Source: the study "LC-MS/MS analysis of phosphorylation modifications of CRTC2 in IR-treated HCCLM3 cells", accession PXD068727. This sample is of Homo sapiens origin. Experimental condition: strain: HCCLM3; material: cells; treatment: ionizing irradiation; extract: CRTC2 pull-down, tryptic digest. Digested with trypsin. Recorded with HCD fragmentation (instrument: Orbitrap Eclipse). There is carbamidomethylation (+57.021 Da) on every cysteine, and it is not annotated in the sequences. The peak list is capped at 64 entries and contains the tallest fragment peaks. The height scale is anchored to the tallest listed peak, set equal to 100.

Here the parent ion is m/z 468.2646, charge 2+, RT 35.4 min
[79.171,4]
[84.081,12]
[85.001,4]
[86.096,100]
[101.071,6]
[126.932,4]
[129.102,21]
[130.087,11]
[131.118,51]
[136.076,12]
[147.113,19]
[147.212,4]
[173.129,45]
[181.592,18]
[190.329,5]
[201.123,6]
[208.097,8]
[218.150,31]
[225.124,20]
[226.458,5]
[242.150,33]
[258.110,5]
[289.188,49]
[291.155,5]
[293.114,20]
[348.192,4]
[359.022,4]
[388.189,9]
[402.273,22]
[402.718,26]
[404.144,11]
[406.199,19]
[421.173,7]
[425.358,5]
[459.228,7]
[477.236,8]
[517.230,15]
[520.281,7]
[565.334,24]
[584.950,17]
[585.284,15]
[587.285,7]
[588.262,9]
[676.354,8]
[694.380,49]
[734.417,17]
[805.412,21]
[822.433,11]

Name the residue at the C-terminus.
It is lysine (K).

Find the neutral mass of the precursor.
First m/z − 1.00728, then × 2: 934.515 Da.

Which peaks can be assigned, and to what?
84.08,imm(K-17)
86.10,imm(L/I)
101.07,imm(Q)
129.10,y1-18
130.09,y1-17
136.08,imm(Y)
147.11,y1
201.12,y2-17
218.15,y2
225.12,b2-17
242.15,b2
258.11,QE internal
289.19,y3
293.11,EY internal
348.19,YLA internal
388.19,EYL-18 internal
402.27,y4
402.72,y7-18(2+)
406.20,EYL internal
421.17,QEY internal
477.24,EYLA internal
517.23,b4-17
565.33,y5
694.38,y6
805.41,y7-17
822.43,y7

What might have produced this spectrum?
1) LQEYLAAK	0.99

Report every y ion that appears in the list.
y1, y2, y3, y4, y5, y6 and y7.

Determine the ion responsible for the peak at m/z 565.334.
m/z 565.334 represents y5, namely the last 5 residues (YLAAK), charge 1+.

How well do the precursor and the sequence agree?
Computed m/z 468.2635, giving +2.4 ppm error.

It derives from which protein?
Cytoskeleton-associated protein 2-like (CKAP2L, Q8IYA6), residues 19 to 26.